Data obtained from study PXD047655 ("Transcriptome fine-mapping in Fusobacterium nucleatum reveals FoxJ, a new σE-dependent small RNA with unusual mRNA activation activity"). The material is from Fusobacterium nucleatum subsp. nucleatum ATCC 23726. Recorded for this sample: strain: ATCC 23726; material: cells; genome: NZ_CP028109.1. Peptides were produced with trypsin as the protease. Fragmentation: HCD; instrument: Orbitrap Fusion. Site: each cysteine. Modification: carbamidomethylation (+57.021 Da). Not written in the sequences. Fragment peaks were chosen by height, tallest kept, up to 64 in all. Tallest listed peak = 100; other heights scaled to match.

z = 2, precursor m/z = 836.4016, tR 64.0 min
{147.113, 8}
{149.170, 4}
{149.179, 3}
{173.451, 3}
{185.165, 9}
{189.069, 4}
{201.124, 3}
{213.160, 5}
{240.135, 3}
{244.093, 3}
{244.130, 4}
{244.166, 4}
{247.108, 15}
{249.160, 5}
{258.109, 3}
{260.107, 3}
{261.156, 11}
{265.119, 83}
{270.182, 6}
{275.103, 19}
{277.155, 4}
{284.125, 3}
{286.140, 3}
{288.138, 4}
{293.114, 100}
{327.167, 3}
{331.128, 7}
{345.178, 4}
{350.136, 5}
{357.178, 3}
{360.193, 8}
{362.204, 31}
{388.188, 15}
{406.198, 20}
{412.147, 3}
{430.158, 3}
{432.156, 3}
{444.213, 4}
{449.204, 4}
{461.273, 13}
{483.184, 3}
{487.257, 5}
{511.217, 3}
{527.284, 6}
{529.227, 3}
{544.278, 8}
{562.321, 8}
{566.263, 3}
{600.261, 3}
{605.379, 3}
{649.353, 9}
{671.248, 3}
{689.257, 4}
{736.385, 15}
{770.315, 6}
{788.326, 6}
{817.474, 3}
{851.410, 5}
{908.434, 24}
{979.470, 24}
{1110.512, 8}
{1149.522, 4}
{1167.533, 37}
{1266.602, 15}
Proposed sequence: EYIVGMAGDSSTVTNK (0.99)
Mass error: +3.9 ppm; Bonds covered: 14 of 15; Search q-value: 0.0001; Source protein: Outer membrane autotransporter barrel domain protein (HMPREF0397_0489, D5RBA4); Order not fixed by the main ion series: E1-Y2
Ions assigned: 147.113 is y1; 185.165 is int(IV-CO); 189.069 is int(GM); 201.124 is int(TV); 213.160 is int(IV); 244.093 is int(AGD); 244.130 is y2-NH3; 249.160 is int(YI-CO); 260.107 is int(GMA); 261.156 is y2; 265.119 is a2; 270.182 is int(IVG); 275.103 is b2-H2O; 277.155 is int(YI); 288.138 is int(VGM); 293.114 is b2; 331.128 is int(AGDS); 345.178 is y3-NH3; 362.204 is y3; 388.188 is b3-H2O; 406.198 is b3; 461.273 is y4; 487.257 is b4-H2O; 544.278 is b5-H2O; 562.321 is y5; 649.353 is y6; 736.385 is y7; 851.410 is y8; 908.434 is y9; 979.470 is y10; 1110.512 is y11; 1149.522 is y12-H2O; 1167.533 is y12; 1266.602 is y13